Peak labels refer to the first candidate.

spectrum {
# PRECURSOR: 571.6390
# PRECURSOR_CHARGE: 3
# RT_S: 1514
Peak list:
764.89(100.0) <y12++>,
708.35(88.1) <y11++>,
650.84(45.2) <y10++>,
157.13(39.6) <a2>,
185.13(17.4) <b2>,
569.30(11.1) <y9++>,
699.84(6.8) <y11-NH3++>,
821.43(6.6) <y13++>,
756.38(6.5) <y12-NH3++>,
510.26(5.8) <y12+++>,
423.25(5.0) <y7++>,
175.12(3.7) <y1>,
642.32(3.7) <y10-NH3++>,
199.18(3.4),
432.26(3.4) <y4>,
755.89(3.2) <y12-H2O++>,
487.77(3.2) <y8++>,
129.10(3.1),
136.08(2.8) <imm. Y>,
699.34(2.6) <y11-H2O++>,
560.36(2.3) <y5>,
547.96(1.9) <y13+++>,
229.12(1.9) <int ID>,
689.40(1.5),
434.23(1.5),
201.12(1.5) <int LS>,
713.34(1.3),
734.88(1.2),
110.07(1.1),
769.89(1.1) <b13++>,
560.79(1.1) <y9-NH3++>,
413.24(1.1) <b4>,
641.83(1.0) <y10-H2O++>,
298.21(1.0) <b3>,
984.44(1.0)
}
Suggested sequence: ALIDYYEREKGLSR
Reliability: 99%
Elemental formula: C76H121N21O24; Theoretical neutral mass: 1711.8893 Da; Precursor error: +3.4 ppm; Cleavages seen: 10 of 13; Species: Akkermansia muciniphila; Measured neutral mass: 1711.895 Da; Stretches of unproven order: R8-E9, G11-S13

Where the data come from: Sample: Akkermansia muciniphila ATCC BAA-835. Conditions of this sample: strain: MucT (ATCC BAA-835); material: cells; medium: basal medium; treatment: vehicle control; time: 12 h. Protease for the digest: trypsin. Instrument: Orbitrap Exploris 480; fragmentation: HCD.